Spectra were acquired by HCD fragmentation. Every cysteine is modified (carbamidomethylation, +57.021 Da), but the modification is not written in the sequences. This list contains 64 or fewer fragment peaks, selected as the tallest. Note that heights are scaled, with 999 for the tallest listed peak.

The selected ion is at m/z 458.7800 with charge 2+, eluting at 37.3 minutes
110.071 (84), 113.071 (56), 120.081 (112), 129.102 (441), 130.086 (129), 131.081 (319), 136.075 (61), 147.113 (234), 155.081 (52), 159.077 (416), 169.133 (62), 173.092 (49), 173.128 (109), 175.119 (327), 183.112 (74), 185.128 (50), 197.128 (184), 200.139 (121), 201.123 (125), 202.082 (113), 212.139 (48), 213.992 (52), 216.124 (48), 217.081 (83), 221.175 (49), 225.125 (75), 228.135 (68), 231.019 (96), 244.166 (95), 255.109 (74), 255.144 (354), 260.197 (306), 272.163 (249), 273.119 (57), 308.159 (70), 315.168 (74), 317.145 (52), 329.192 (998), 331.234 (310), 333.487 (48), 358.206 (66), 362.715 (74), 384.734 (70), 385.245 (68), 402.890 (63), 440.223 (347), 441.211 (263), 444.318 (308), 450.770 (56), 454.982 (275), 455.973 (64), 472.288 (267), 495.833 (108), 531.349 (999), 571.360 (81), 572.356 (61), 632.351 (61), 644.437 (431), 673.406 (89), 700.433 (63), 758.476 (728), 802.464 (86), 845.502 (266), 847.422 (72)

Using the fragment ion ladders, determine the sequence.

The precursor sits at m/z 458.7800 with charge 2+, so the neutral mass is 915.545 Da.

From a start of water plus a proton (19.018), the y ions read from the C-terminal end:
y1 147.113: +128.095 = K
y2 260.197: +113.084 = L/I
y3 331.234: +71.037 = A
y4 444.318: +113.084 = L/I
y5 531.349: +87.031 = S
y6 644.437: +113.088 = L/I
y7 758.476: +114.039 = N
y8 845.502: +87.026 = S
From the final y ion to the whole peptide (MH+): 71.05 = A

b-ion series, N-terminus onward, starting at 1.007 (a proton):
b2 159.077: +158.070 = a gap consistent with A + S, or G + T
b3 273.119: +114.042 = N

Result: ASNLSLALK, 915.539 Da (calculated). The masses do not tell L from I, so that choice is not read from the ladders.

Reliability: 90%
Marked peaks: y1 at 147.11 | y2 at 260.20 | y3 at 331.23 | y4 at 444.32 | y5 at 531.35 | y6 at 644.44 | y7 at 758.48 | y8 at 845.50 | b2 at 159.08 | b3 at 273.12 | y1-H2O at 129.10 | y1-NH3 at 130.09 | b3-H2O at 255.11 | a2 at 131.08 | internal-LS-CO at 173.13 | internal-LS-H2O at 183.11 | internal-LA at 185.13 | internal-NL-CO at 200.14 | internal-LS at 201.12 | internal-SN at 202.08 | internal-NL at 228.14 | internal-SNL at 315.17 | internal-LSLA at 385.25